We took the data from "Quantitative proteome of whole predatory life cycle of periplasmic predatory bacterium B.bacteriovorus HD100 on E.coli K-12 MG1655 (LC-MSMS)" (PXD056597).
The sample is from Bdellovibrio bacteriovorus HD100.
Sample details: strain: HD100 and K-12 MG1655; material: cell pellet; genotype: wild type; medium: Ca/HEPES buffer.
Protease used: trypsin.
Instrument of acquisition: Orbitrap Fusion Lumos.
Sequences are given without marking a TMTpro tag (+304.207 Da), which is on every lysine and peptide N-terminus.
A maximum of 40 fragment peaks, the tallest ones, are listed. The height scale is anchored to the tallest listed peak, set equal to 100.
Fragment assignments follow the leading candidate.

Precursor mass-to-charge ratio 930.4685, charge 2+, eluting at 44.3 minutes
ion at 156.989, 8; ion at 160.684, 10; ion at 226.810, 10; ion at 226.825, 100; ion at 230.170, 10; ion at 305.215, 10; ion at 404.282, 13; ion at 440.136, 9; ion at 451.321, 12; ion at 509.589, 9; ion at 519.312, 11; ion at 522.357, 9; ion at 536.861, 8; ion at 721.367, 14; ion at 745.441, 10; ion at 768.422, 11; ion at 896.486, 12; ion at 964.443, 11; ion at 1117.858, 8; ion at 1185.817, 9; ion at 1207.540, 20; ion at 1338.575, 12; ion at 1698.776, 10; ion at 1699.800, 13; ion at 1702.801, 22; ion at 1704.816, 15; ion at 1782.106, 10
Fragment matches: y1 (451.321); y2 (522.357); y4 (768.422); y5 (896.486); b1 (404.282); b2 (519.312); b4 (721.367); b6 (964.443); b8 (1207.540); b9 (1338.575); whole tag (305.215)
Candidates:
- VDSDQDQDMAK (0.99)
Modifications: only the fixed ones
Chemical formula: C64[13C]14H128N16[15N]4O29S
Theoretical neutral mass: 1858.9228 Da
Mass error: -0.2 ppm
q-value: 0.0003
Protein: GTPase Der (engA, Q6MLR3)
Location: 128-138
Protein's organism: Bdellovibrio bacteriovorus
Precursor neutral mass: 1858.922 Da
Stretches of unproven order: S3-D4, Q5-D6